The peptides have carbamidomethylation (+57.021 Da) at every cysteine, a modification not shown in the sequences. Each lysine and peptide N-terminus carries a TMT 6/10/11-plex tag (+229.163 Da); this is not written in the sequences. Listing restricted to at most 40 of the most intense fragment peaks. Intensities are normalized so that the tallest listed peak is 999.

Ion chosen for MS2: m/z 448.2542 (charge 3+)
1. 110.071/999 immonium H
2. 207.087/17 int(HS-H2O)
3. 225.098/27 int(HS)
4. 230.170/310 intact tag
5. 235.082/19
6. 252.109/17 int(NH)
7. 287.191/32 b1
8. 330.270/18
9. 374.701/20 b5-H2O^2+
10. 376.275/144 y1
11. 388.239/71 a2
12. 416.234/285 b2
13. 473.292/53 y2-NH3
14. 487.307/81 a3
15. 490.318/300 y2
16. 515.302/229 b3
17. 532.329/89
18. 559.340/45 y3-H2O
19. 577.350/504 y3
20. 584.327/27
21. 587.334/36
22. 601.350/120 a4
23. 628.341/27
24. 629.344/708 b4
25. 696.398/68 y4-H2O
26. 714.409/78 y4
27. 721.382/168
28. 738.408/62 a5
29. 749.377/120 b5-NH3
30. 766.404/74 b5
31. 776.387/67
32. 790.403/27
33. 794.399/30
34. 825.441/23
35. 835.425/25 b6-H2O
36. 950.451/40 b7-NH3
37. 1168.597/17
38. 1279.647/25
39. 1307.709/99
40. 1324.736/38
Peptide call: GEVNHSNK [99%]
Elemental formula: C51[13C]8H97N15[15N]2O18 | Error: +0.1 ppm | Share of listed intensity explained: 86% | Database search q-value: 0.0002 | From protein: Clumping factor B (clfB, Q99R07) | Neutral mass: 1341.741 Da | Order not shown by the fragments: none

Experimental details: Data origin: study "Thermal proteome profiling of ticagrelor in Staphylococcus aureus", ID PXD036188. Taxonomy: Staphylococcus aureus. Recorded for this sample: tmt mix: ticagrelor doses and temperatures (2D thermal proteome profiling). Digestion was done with trypsin. Instrument: Q Exactive.